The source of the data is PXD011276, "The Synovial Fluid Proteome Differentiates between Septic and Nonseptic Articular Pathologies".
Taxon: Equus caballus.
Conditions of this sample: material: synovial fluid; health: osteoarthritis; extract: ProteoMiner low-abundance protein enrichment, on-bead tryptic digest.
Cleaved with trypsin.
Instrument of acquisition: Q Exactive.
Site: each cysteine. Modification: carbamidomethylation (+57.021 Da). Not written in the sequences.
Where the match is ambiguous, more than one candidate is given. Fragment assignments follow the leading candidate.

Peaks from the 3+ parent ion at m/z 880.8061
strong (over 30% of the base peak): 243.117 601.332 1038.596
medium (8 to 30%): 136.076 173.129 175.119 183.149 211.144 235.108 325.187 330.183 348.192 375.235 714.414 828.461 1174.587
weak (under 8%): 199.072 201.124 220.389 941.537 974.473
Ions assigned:
175.12  y1
375.24  y3
601.33  y5
714.41  y6
828.46  y7
941.54  y8
1038.60  y9
201.12  b2
348.19  b3
1174.59  b10
330.18  b3-H2O
173.13  a2
183.15  internal PL-CO
211.14  internal PL
235.11  internal SF
325.19  internal PLN
136.08  imm. Y
Peptide call: LSFLYLDHNALESVPLNLPESLR (0.90)
Mods: none | Elemental formula: C121H190N30O36 | Precursor error: +0.2 ppm | Bonds covered: 10 of 22 | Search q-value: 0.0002 | Source protein: Mimecan (OGN, F6PVJ6) | Species: Equus caballus | Residues whose order the peaks leave open: L1-S2, L4-A10, L11-V14, P19-E20, S21-L22